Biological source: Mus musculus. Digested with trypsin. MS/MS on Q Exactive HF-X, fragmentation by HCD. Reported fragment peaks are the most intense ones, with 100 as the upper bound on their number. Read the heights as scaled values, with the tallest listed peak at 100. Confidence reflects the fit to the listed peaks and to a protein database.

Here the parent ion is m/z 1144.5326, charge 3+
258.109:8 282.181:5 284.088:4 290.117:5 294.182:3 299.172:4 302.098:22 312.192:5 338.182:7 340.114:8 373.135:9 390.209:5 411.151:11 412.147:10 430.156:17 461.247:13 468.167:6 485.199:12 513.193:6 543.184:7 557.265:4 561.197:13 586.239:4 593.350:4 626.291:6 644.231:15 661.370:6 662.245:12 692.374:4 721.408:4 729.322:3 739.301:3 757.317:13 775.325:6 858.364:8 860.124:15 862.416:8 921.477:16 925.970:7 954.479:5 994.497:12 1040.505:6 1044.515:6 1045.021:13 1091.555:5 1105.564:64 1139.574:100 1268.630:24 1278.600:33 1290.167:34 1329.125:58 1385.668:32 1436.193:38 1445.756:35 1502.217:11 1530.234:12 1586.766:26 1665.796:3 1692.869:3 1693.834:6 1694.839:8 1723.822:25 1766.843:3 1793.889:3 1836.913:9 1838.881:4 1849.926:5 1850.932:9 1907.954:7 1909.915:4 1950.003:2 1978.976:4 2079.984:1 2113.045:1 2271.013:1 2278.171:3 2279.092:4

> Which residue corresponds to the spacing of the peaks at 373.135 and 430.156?
Gap 57.021: glycine (G), residue mass 57.021.

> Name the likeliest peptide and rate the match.
DGEAGMTLTYDPTTAALHNGFYPSPYSIATNR
P(correct): 0.99
Competing matches: none found

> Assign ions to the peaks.
1139.57 y21^2+, 1105.56 y10, 1329.13 y24^2+, 1436.19 y26^2+, 1278.60 y23^2+, 1385.67 y25^2+, 1586.77 y14, 1723.82 y15, 1268.63 y11, 302.10 b3, 430.16 b5, 921.48 y8, 644.23 b7-H2O, 561.20 b6, 461.25 y4, 757.32 b8-H2O, 662.25 b7, 1530.23 y28^2+, 412.15 b5-H2O, 1836.91 y16, 373.14 b4, 862.42 y15^2+, 258.11 int(GEA), 858.36 b9-H2O, 543.18 b6-H2O, 1907.95 y17, 626.29 y11-NH3^2+, 775.33 b8, 1040.51 y19^2+, 661.37 y6, 954.48 y17^2+, 390.21 y3, 290.12 int(GMT), 284.09 b3-H2O, 1978.98 y18, 2079.98 y19

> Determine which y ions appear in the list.
y3, y4, y6, y8, y10, y11, y14, y15, y16, y17, y18, y19, y21, y23, y24, y25, y26 and y28.

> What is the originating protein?
RNA-binding motif, single-stranded-interacting protein 1 (Rbms1, Q91W59), residues 247 to 278.